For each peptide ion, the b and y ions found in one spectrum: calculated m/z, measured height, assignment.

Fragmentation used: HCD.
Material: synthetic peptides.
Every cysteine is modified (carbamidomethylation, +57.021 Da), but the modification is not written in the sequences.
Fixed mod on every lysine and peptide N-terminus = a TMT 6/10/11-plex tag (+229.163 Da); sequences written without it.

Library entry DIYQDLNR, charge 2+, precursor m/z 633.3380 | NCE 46
> mz[175.119] = 77 <y1>
> mz[289.162] = 10 <y2>
> mz[345.197] = 100 <b1>
> mz[402.246] = 63 <y3>
> mz[458.281] = 61 <b2>
> mz[517.273] = 5 <y4>
> mz[621.345] = 33 <b3>
> mz[645.331] = 2 <y5>
> mz[749.403] = 8 <b4>
> mz[808.395] = 6 <y6>
> mz[864.430] = 30 <b5>
> mz[921.479] = 15 <y7>

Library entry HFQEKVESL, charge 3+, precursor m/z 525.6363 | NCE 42
> mz[110.071] = 2 <imm(H)>
> mz[132.102] = 17 <y1>
> mz[184.118] = 8 <b1^2+>
> mz[219.134] = 17 <y2>
> mz[257.652] = 5 <b2^2+>
> mz[321.682] = 42 <b3^2+>
> mz[367.229] = 100 <b1>
> mz[386.203] = 26 <b4^2+>
> mz[514.298] = 28 <b2>
> mz[564.832] = 26 <b5^2+>
> mz[614.366] = 6 <b6^2+>
> mz[642.356] = 7 <b3>
> mz[678.887] = 3 <b7^2+>
> mz[771.399] = 5 <b4>
> mz[804.503] = 2 <y5>
> mz[933.545] = 2 <y6>

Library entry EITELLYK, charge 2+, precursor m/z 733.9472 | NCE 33
> mz[359.213] = 100 <b1>
> mz[376.276] = 69 <y1>
> mz[472.297] = 59 <b2>
> mz[539.339] = 75 <y2>
> mz[573.345] = 24 <b3>
> mz[652.423] = 49 <y3>
> mz[702.387] = 65 <b4>
> mz[765.507] = 40 <y4>
> mz[815.471] = 55 <b5>
> mz[894.550] = 16 <y5>
> mz[928.555] = 45 <b6>
> mz[995.597] = 36 <y6>
> mz[1091.619] = 17 <b7>
> mz[1108.682] = 24 <y7>

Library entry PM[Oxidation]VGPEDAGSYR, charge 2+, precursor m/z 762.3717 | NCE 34
> mz[175.119] = 19 <y1>
> mz[327.223] = 1 <b1>
> mz[338.182] = 3 <y2>
> mz[425.214] = 1 <y3>
> mz[474.258] = 8 <b2>
> mz[482.236] = 3 <y4>
> mz[553.273] = 100 <y5>
> mz[573.327] = 8 <b3>
> mz[630.348] = 8 <b4>
> mz[668.300] = 10 <y6>
> mz[856.444] = 4 <b6>
> mz[894.395] = 8 <y8>
> mz[951.417] = 19 <y9>
> mz[971.471] = 20 <b7>
> mz[1042.508] = 2 <b8>
> mz[1050.485] = 6 <y10>
> mz[1099.529] = 2 <b9>
> mz[1186.561] = 3 <b10>
> mz[1349.625] = 3 <b11>